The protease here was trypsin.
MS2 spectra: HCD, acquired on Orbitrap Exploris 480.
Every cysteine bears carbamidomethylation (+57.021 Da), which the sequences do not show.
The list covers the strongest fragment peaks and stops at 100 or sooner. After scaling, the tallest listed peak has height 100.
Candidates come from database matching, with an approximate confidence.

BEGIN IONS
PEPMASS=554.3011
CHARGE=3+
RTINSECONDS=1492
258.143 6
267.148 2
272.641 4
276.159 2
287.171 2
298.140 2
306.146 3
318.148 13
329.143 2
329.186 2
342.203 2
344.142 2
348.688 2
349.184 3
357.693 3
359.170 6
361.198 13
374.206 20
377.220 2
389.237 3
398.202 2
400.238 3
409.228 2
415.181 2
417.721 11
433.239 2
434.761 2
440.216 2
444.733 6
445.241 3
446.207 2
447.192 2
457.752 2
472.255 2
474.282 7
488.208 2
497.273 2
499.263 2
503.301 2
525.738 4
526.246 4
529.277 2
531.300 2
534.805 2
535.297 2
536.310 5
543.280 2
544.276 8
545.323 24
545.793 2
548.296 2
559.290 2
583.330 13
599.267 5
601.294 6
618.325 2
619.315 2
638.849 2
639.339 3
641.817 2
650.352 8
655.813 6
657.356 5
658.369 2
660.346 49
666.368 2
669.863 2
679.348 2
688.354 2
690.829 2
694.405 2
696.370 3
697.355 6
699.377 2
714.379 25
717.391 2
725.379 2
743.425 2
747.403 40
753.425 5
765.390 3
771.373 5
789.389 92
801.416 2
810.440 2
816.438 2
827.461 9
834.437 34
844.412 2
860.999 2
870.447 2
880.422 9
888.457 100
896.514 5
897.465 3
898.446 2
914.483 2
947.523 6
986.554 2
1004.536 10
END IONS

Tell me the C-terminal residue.
Lysine, symbol K.

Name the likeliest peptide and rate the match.
SKAEQLGISPNFLEK
Match probability: 0.99

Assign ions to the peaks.
- 258.143: y2-H2O
- 272.641: b5++
- 276.159: y2
- 287.171: b3
- 329.143: internal AEQ
- 329.186: b6++
- 348.688: b7-H2O++
- 349.184: b7-NH3++
- 357.693: b7++
- 359.170: internal PNF
- 374.206: y6++
- 389.237: y3
- 398.202: b4-H2O
- 417.721: y7++
- 446.207: internal SPNF
- 457.752: b9++
- 472.255: internal PNFL
- 497.273: b10-H2O++
- 536.310: y4
- 544.276: b5
- 548.296: precursor-H2O+++
- 639.339: b6-H2O
- 650.352: y5
- 657.356: b6
- 679.348: y12-NH3++
- 696.370: b7-H2O
- 697.355: b7-NH3
- 714.379: b7
- 747.403: y6
- 810.440: b8-NH3
- 816.438: y7-H2O
- 827.461: b8
- 834.437: y7
- 897.465: b9-NH3
- 914.483: b9
- 947.523: y8
- 1004.536: y9